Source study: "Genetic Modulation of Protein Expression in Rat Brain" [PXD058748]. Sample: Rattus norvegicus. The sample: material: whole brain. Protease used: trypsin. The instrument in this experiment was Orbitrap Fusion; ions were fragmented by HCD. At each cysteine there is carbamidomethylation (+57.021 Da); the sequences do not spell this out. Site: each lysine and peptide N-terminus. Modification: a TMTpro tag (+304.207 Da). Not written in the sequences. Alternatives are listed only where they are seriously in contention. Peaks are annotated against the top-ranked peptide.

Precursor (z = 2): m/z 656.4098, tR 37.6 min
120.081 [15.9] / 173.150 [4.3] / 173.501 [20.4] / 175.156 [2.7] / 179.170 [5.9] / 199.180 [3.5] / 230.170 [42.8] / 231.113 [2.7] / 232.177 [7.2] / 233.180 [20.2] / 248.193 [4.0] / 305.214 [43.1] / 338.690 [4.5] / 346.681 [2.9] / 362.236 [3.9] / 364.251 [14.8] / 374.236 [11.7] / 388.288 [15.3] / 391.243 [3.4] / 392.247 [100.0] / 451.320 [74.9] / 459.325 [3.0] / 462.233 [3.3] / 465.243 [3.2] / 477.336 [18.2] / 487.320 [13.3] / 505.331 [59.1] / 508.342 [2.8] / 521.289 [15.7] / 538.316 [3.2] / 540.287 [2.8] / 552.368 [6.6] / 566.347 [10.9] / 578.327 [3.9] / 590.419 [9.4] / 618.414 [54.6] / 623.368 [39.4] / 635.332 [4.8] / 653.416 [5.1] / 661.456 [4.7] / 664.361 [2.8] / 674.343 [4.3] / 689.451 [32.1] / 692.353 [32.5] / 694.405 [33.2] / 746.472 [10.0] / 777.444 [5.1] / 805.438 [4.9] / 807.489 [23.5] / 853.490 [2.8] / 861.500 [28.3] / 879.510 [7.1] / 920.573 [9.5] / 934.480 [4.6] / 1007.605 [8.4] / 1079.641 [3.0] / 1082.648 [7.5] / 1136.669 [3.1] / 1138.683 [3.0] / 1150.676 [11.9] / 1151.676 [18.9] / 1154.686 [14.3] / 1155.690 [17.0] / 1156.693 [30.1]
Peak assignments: 305.214: intact tag; 364.251: a_1; 392.247: b_1; 451.320: y_1; 477.336: a_2; 487.320: b_2-H2O; 505.331: b_2; 566.347: y_2; 590.419: a_3; 618.414: b_3; 623.368: y_3; 661.456: a_4; 689.451: b_4; 694.405: y_4; 746.472: b_5; 807.489: y_5; 861.500: b_6; 920.573: y_6
Call: SILAGDK
Chance of being right: 99%
Mods: only the fixed ones | Formula: C46[13C]14H104N10[15N]4O17 | Calculated mass: 1310.8055 Da | Precursor mass error: -0.3 ppm | Explained intensity: 59% | Observed mass: 1310.805 Da | Stretches of unproven order: none